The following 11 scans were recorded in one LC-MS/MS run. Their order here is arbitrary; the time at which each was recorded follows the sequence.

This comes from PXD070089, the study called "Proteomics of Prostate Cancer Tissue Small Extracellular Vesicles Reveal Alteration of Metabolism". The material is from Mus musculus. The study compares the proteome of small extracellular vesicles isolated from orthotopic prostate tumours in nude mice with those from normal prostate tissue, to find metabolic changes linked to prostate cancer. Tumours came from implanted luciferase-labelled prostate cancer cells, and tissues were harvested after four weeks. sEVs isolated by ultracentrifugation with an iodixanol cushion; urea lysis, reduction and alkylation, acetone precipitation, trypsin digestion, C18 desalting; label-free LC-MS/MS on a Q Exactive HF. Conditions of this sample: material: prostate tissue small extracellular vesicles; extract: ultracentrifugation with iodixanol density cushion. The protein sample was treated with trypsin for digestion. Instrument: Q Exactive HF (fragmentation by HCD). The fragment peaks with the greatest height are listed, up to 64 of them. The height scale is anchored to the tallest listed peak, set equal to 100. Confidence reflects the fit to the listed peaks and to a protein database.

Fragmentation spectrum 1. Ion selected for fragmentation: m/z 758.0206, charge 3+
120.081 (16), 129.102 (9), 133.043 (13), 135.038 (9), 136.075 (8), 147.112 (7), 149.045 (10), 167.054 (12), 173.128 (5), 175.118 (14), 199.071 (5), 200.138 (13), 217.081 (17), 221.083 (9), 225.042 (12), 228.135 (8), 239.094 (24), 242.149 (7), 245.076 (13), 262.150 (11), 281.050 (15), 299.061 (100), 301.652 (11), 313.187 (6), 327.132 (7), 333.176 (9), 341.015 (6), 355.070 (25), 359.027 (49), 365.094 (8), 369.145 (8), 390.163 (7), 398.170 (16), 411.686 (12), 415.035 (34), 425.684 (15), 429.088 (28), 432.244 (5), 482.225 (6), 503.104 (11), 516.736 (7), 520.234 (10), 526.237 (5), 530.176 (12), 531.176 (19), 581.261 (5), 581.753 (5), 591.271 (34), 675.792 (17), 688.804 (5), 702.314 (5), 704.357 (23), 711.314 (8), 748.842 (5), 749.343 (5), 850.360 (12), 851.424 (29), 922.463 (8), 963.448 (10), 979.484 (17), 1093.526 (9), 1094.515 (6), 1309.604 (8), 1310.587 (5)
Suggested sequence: TSHGHC(cam)GLLSENGAFLAEESR
Confidence: confident, 99%
Could also be: nothing close
Assigned peaks:
175.118: y1+
262.150: y2+
591.271: y5+
704.357: y6+
851.424: y7+
922.463: y8+
979.484: y9+
1093.526: y10+
1309.604: y12+
520.234: b5+
369.145: b7++
850.360: b8+
425.684: b8++
963.448: b9+
482.225: b9++
675.792: b13++
711.314: b14++
516.736: b10-H2O++
581.261: b11-H2O++
702.314: b14-H2O++
120.081: immonium F
133.043: immonium C(cam)
tR = 30.9 min

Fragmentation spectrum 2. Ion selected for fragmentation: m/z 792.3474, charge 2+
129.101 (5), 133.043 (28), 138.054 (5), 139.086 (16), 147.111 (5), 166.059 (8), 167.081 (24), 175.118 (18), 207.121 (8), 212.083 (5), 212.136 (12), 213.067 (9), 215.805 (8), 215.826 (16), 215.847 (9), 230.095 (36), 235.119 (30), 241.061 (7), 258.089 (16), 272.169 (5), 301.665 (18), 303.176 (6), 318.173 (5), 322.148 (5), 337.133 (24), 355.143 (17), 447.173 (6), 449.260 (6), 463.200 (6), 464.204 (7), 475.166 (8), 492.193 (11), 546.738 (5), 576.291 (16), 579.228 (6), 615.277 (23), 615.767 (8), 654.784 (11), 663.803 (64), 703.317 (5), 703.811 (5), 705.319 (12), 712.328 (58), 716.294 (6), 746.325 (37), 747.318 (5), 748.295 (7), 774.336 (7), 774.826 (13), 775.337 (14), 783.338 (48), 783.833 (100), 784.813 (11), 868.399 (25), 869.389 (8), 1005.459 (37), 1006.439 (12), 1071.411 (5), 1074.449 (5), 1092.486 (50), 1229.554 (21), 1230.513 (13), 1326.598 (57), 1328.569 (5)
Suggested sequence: C(cam)PPHSHYELC(cam)QR
Confidence: confident, 99%
Could also be: nothing close
Assigned peaks:
175.118: y1+
303.176: y2+
463.200: y3+
576.291: y4+
868.399: y6+
1005.459: y7+
1092.486: y8+
546.738: y8++
1229.554: y9+
615.277: y9++
1326.598: y10+
663.803: y10++
712.328: y11++
258.089: b2+
355.143: b3+
492.193: b4+
579.228: b5+
716.294: b6+
703.317: y11-H2O++
703.811: y11-NH3++
337.133: b3-H2O+
133.043: a1+
230.095: a2+
464.204: a4+
783.338: precursor-H2O++
783.833: precursor-NH3++
235.119: PH internal
322.148: PHS internal
tR = 11.0 min

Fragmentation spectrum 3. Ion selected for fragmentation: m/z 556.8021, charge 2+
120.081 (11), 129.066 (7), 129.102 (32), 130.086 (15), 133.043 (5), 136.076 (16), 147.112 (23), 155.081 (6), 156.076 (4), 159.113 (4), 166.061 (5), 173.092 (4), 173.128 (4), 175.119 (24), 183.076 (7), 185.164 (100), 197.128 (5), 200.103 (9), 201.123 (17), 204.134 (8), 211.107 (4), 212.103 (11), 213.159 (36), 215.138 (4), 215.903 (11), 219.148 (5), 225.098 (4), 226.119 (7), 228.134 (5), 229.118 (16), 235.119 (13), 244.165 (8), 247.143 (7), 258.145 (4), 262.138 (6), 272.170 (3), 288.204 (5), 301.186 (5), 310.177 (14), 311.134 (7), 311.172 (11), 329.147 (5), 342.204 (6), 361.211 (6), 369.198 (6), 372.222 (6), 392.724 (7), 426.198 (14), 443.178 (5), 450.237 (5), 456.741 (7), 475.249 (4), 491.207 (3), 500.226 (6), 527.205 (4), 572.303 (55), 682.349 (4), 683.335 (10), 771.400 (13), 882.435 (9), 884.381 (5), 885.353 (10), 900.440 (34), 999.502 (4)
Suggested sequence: LVEAQPNVDK
Confidence: confident, 99%
Could also be: nothing close
Assigned peaks:
147.112: y1+
262.138: y2+
361.211: y3+
475.249: y4+
572.303: y5+
771.400: y7+
900.440: y8+
999.502: y9+
213.159: b2+
342.204: b3+
129.102: y1-H2O+
130.086: y1-NH3+
682.349: y6-H2O+
683.335: y6-NH3+
882.435: y8-H2O+
185.164: a2+
200.103: AQ internal
201.123: VE-CO internal
211.107: VE-H2O internal
212.103: PN internal
226.119: QP internal
229.118: VE internal
311.134: EAQ-H2O internal
311.172: PNV internal
329.147: EAQ internal
426.198: EAQP internal
tR = 13.6 min

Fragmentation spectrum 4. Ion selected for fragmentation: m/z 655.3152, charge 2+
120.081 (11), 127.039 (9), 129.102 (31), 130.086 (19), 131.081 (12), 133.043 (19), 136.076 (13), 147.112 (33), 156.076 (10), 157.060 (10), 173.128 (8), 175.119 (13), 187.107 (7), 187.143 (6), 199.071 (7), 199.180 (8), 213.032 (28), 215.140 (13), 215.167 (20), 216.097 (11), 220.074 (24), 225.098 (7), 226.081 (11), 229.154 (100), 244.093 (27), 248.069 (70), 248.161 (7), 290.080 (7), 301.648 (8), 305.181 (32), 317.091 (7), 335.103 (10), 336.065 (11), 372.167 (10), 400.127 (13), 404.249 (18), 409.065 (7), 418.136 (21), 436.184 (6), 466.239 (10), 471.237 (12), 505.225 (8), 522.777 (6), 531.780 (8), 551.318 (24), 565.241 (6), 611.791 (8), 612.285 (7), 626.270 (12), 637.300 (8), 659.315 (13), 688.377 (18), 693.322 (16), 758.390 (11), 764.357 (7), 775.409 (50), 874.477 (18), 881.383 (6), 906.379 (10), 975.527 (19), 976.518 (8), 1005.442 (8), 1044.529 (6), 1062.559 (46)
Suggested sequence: SC(cam)STVSHFVGTK
Confidence: confident, 99%
Could also be: nothing close
Assigned peaks:
147.112: y1+
248.161: y2+
305.181: y3+
404.249: y4+
551.318: y5+
688.377: y6+
775.409: y7+
874.477: y8+
975.527: y9+
1062.559: y10+
531.780: y10++
611.791: y11++
248.069: b2+
335.103: b3+
906.379: b8+
1005.442: b9+
129.102: y1-H2O+
130.086: y1-NH3+
758.390: y7-NH3+
522.777: y10-H2O++
317.091: b3-H2O+
418.136: b4-H2O+
220.074: a2+
187.107: VS internal
225.098: SH internal
372.167: SHF internal
471.237: VSHF internal
120.081: immonium F
133.043: immonium C(cam)
tR = 19.7 min

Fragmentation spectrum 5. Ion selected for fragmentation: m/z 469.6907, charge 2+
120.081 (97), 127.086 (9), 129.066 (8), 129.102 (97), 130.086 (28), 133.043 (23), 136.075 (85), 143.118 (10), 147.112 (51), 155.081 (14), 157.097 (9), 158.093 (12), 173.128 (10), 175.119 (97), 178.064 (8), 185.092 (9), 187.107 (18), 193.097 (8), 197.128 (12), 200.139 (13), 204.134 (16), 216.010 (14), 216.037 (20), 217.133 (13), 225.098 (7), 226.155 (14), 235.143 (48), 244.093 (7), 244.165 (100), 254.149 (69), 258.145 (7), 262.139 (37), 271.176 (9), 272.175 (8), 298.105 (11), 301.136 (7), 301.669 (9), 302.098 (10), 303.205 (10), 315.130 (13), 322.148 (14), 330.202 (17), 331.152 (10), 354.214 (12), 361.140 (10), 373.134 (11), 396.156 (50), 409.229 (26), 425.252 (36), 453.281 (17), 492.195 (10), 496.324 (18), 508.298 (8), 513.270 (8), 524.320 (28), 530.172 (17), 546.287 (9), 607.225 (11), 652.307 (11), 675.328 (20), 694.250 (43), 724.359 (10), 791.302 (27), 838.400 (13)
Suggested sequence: FPSDDDDK
Confidence: confident, 99%
Could also be: nothing close
Assigned peaks:
147.112: y1+
262.139: y2+
492.195: y4+
607.225: y5+
694.250: y6+
791.302: y7+
396.156: y7++
129.102: y1-H2O+
130.086: y1-NH3+
217.133: a2+
530.172: PSDDD internal
120.081: immonium F
tR = 10.5 min

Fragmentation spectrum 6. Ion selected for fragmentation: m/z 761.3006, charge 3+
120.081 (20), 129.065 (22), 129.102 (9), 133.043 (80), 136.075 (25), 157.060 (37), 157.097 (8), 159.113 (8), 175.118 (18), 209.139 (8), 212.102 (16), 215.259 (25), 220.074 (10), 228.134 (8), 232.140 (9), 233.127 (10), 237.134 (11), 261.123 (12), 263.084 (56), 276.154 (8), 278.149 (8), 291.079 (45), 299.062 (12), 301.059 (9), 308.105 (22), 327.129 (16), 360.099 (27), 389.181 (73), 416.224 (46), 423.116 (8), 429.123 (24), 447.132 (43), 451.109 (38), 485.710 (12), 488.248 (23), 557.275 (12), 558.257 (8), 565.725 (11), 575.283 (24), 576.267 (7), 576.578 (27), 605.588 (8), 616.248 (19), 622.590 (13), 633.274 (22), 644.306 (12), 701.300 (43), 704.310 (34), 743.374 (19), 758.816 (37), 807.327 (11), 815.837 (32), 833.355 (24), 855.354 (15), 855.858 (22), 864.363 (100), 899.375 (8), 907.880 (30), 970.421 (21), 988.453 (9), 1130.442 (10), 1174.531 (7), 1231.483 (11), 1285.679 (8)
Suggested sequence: C(cam)FC(cam)SPNN(deam)GLTC(cam)HEAGC(cam)PSGR
Confidence: confident, 98%
Could also be: nothing close
Assigned peaks:
175.118: y1+
232.140: y2+
416.224: y4+
633.274: y6+
704.310: y7+
833.355: y8+
970.421: y9+
485.710: y9++
1130.442: y10+
565.725: y10++
1231.483: y11+
616.248: y11++
701.300: y13++
758.816: y14++
815.837: y15++
864.363: y16++
907.880: y17++
605.588: y17+++
308.105: b2+
807.327: y15-NH3++
855.354: y16-H2O++
855.858: y16-NH3++
899.375: y17-NH3++
133.043: a1+
129.065: AG internal
212.102: PN internal
327.129: PNN(deam) internal
120.081: immonium F
tR = 33.9 min

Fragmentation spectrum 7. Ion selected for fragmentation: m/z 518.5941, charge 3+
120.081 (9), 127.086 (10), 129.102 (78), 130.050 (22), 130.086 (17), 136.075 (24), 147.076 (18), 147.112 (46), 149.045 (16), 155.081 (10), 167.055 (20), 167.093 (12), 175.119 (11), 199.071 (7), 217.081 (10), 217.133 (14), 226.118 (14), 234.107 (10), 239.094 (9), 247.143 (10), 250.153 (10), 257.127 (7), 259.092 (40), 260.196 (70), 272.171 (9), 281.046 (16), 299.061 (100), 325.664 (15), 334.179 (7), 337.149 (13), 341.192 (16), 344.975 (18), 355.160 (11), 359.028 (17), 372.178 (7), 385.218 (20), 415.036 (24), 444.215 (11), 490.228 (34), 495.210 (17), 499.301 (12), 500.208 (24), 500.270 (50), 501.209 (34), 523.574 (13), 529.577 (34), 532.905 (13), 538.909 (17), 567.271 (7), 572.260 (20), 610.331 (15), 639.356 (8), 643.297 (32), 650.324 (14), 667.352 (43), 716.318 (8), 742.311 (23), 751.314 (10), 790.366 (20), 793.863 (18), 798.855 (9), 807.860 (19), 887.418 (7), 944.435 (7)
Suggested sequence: IRDPQGPFAAC(cam)H(cam)K
Confidence: fairly confident, 90%
Could also be: nothing close
Assigned peaks:
147.112: y1+
341.192: y2+
572.260: y4+
643.297: y5+
790.366: y6+
887.418: y7+
444.215: y7++
944.435: y8+
385.218: b3+
610.331: b5+
667.352: b6+
334.179: b6++
129.102: y1-H2O+
130.086: y1-NH3+
127.086: b2-NH3++
650.324: b6-NH3+
325.664: b6-NH3++
639.356: a6+
120.081: immonium F
tR = 13.8 min

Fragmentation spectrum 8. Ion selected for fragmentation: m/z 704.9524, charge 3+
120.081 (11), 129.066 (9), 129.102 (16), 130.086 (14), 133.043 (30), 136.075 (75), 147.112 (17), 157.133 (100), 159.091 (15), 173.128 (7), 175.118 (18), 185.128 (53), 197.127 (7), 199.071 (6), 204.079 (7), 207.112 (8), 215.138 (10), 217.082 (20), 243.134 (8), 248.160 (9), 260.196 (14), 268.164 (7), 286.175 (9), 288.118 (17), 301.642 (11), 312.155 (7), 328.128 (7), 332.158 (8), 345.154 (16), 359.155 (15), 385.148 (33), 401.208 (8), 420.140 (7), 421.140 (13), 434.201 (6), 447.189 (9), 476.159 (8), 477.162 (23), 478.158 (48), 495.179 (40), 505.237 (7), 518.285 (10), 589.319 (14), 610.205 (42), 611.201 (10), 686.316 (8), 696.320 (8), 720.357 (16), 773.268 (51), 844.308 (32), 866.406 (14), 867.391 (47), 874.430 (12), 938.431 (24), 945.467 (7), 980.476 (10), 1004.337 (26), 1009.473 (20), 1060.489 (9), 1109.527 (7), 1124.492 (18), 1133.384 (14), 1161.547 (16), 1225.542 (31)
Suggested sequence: VPAYN(deam)SAYIEC(cam)AYDC(cam)C(cam)R
Confidence: fairly confident, 95%
Could also be: nothing close
Assigned peaks:
175.118: y1+
495.179: y3+
610.205: y4+
773.268: y5+
844.308: y6+
1004.337: y7+
1133.384: y8+
197.127: b2+
268.164: b3+
867.391: b8+
980.476: b9+
1109.527: b10+
478.158: y3-NH3+
686.316: b7-H2O+
332.158: PAY internal
447.189: PAYN(deam) internal
133.043: immonium C(cam)
136.075: immonium Y
tR = 38.6 min

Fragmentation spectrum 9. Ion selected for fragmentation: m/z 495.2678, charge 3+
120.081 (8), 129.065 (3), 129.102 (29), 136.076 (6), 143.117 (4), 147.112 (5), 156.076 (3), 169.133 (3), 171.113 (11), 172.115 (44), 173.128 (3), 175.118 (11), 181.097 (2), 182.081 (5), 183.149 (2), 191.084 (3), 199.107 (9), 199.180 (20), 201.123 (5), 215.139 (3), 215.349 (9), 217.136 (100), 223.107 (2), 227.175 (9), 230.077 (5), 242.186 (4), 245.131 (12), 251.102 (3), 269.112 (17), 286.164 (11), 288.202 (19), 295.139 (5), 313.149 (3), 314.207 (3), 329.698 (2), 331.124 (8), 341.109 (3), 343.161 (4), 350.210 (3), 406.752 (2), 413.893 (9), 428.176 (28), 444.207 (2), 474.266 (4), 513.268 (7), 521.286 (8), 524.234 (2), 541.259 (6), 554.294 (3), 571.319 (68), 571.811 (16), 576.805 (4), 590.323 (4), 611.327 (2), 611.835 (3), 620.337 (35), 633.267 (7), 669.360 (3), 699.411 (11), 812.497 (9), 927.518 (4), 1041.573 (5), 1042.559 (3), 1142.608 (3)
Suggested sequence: MIPTNDLKPGELR
Confidence: confident, 99%
Could also be: nothing close
Assigned peaks:
175.118: y1+
288.202: y2+
474.266: y4+
571.319: y5+
286.164: y5++
699.411: y6+
350.210: y6++
812.497: y7+
406.752: y7++
927.518: y8+
1041.573: y9+
521.286: y9++
1142.608: y10+
571.811: y10++
620.337: y11++
413.893: y11+++
245.131: b2+
554.294: y5-NH3+
611.327: y11-H2O++
217.136: a2+
171.113: PT-CO internal
181.097: PT-H2O internal
199.107: PT internal
230.077: ND internal
242.186: LK internal
295.139: PTN-H2O internal
313.149: PTN internal
331.124: TND internal
343.161: NDL internal
428.176: PTND internal
444.207: TNDL internal
541.259: PTNDL internal
669.360: PTNDLK internal
tR = 27.2 min

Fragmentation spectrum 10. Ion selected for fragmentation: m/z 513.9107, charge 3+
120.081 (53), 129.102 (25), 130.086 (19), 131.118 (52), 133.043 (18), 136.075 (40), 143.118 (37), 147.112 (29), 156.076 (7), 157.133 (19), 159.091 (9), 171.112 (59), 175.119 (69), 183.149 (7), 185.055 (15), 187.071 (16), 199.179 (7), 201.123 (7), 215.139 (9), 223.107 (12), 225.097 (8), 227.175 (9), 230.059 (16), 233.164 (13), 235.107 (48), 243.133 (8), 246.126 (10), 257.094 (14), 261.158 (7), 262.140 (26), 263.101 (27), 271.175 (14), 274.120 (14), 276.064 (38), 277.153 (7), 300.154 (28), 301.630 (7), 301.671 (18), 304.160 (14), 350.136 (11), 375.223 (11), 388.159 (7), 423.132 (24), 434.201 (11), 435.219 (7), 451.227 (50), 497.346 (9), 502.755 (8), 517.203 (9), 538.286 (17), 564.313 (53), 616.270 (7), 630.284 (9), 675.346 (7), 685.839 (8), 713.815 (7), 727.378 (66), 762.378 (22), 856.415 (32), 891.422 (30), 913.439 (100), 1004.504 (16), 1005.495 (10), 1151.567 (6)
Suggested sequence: LC(cam)DFLESHYLDK
Confidence: confident, 99%
Could also be: nothing close
Assigned peaks:
147.112: y1+
262.140: y2+
375.223: y3+
538.286: y4+
675.346: y5+
762.378: y6+
891.422: y7+
1004.504: y8+
502.755: y8++
1151.567: y9+
713.815: y11++
274.120: b2+
129.102: y1-H2O+
130.086: y1-NH3+
246.126: a2+
388.159: SHY internal
423.132: C(cam)DF internal
517.203: ESHY internal
120.081: immonium F
133.043: immonium C(cam)
136.075: immonium Y
tR = 38.9 min

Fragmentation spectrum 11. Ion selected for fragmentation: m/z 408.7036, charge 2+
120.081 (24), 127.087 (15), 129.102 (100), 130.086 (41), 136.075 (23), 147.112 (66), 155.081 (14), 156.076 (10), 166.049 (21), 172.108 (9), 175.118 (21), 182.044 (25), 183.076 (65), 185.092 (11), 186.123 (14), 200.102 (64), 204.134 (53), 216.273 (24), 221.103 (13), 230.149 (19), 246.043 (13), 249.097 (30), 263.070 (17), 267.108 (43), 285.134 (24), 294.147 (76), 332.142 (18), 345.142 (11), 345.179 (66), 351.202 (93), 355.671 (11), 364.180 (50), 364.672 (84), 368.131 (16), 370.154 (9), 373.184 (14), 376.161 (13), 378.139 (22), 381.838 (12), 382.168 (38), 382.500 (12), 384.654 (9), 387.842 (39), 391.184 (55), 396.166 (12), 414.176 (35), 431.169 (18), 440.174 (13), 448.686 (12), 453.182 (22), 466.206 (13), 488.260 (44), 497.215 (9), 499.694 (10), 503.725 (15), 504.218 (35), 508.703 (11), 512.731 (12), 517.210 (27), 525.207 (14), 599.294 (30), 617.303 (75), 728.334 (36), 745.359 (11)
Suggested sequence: AQEHFGK
Confidence: confident, 99%
Could also be: nothing close
Assigned peaks:
147.112: y1+
204.134: y2+
351.202: y3+
488.260: y4+
617.303: y5+
745.359: y6+
373.184: y6++
200.102: b2+
466.206: b4+
129.102: y1-H2O+
130.086: y1-NH3+
186.123: y2-H2O+
599.294: y5-H2O+
728.334: y6-NH3+
364.180: y6-H2O++
364.672: y6-NH3++
183.076: b2-NH3+
172.108: a2+
249.097: EH-H2O internal
267.108: EH internal
285.134: HF internal
396.166: EHF-H2O internal
414.176: EHF internal
120.081: immonium F
tR = 8.8 min